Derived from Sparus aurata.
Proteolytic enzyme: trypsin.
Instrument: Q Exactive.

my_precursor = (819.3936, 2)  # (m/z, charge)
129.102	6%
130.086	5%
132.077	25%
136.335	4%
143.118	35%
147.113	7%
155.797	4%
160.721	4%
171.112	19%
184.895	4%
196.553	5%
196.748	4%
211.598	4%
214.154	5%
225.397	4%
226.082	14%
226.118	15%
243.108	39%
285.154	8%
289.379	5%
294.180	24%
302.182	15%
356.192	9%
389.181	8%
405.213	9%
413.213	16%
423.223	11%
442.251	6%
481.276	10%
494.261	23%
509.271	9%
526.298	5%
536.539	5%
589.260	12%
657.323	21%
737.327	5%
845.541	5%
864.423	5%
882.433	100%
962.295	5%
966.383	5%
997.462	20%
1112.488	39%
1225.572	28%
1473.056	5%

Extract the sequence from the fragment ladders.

For the precursor at m/z 819.3936 in charge state 2+, the neutral mass is 1636.773 Da.

For the y series, read from the C-terminus and start from water plus a proton (19.018):
y1 147.113: +128.095 = K
y2 294.180: +147.067 = F
y3 423.223: +129.043 = E
y4 494.261: +71.038 = A
y5 657.323: +163.062 = Y
y7 882.433: +225.110 = a gap, perhaps P + Q
y8 997.462: +115.029 = D
y9 1112.488: +115.026 = D
y10 1225.572: +113.084 = L/I
Delta mass, final y ion to intact peptide (MH+): 412.21 = an unassigned stretch

b ions in order from the N-terminus, measured from a proton (1.007):
b2 171.112: +170.105 = a gap, perhaps A + V, or G + L/I
b3 285.154: +114.042 = N
b4 413.213: +128.059 = Q
b5 526.298: +113.085 = L/I

The steps fix <170.105>NQLDD<225.110>YAEFK, where a mass stands for residues that they leave open. Read L as L or I.

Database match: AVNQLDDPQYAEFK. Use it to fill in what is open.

170.105 Da is AV, whose residues add up to 170.106.
225.110 Da is PQ, whose residues add up to 225.111.
The whole peptide comes to 1636.773 Da, against 1636.773 measured.

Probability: 0.99
Matched peaks: 129.102: y1-H2O, 130.086: y1-NH3, 143.118: a2, 147.113: y1, 171.112: b2, 226.118: internal-PQ, 243.108: internal-NQ, 285.154: b3, 294.180: y2, 356.192: internal-NQL, 389.181: internal-PQY, 405.213: y3-H2O, 413.213: b4, 423.223: y3, 494.261: y4, 509.271: b5-NH3, 526.298: b5, 589.260: internal-PQYAE, 657.323: y5, 864.423: y7-H2O, 882.433: y7, 997.462: y8, 1112.488: y9, 1225.572: y10